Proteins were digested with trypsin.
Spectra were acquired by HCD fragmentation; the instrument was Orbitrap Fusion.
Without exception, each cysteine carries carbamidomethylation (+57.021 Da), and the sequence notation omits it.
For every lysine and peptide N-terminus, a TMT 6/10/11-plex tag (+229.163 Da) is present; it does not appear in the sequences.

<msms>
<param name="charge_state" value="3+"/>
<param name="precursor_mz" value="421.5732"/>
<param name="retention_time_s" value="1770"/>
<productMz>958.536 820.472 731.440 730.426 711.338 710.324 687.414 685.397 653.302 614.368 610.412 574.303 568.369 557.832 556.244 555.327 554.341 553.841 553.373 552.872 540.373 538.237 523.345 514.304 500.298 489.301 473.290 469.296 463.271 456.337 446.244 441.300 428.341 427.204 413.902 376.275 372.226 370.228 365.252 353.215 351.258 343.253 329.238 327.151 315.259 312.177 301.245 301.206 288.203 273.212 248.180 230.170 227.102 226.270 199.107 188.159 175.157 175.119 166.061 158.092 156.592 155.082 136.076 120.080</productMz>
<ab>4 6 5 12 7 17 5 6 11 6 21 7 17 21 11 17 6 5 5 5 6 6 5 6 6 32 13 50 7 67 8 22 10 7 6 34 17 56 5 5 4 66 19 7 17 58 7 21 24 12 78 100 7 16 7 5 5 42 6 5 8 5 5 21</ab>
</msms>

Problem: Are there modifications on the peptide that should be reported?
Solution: Yes, list deamidation on N7.

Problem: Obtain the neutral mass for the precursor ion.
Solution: 1261.698 Da, from (m/z − 1.00728) × 3.

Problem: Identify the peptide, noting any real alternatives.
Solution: LLPGPEN[+0.9840]HR, 99%

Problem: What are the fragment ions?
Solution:
ion	m/z
y1	175.12
y2	312.18
y2^2+	156.59
y3	427.20
y4	556.24
y5	653.30
y5^2+	327.15
y6	710.32
b1	343.25
b2	456.34
b4	610.41
y1-NH3	158.09
y4-H2O	538.24
a1	315.26
a2	428.34
intact tag	230.17